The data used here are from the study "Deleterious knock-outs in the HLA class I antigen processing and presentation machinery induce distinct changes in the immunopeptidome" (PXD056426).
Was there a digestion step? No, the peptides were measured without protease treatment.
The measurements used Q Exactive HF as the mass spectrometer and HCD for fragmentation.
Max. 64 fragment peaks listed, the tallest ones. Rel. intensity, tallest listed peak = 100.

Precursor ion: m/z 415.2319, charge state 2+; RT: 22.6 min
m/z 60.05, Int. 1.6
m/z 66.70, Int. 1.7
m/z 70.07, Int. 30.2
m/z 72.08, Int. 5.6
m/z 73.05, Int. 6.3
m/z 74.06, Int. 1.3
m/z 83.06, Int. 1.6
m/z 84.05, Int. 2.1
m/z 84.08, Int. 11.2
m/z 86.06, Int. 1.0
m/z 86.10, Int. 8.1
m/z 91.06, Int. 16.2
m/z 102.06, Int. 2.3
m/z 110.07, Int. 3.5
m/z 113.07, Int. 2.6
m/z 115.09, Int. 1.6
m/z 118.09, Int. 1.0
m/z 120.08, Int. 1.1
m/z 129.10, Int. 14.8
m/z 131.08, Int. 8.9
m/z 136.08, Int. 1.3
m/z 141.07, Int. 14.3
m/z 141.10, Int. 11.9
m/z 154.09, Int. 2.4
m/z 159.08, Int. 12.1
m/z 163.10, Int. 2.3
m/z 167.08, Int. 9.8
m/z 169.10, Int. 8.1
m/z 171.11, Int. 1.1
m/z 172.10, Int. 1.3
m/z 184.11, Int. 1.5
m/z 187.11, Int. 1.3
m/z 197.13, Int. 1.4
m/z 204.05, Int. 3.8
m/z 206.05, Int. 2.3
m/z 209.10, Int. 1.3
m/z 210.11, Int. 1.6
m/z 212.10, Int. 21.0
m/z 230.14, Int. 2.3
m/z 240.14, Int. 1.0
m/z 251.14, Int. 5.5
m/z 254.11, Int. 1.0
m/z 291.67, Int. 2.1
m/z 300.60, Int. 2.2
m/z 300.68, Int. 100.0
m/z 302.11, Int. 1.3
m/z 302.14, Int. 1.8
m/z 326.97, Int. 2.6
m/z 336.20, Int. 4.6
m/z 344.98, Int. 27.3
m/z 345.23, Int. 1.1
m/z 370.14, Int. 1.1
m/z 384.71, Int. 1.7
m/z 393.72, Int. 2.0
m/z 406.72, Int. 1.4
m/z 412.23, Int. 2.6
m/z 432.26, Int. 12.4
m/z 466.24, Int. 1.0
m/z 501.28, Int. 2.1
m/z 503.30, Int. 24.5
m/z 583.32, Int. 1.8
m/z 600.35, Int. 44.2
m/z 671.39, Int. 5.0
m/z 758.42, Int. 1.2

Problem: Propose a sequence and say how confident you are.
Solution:
#1 ASAPASRAV, probability 99%

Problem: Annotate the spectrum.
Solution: 60.05 [immonium S], 70.07 [immonium P], 72.08 [immonium V], 118.09 [y1], 131.08 [a2], 141.07 [b2-18], 141.10 [int(AP-28)], 159.08 [b2], 169.10 [int(AP)], 171.11 [y2-18], 212.10 [b3-18], 240.14 [int(APA)], 291.67 [y6-18^2], 300.68 [y6^2], 336.20 [y7^2], 345.23 [y3], 412.23 [int(PASR)], 432.26 [y4], 503.30 [y5], 583.32 [y6-17], 600.35 [y6], 671.39 [y7], 758.42 [y8]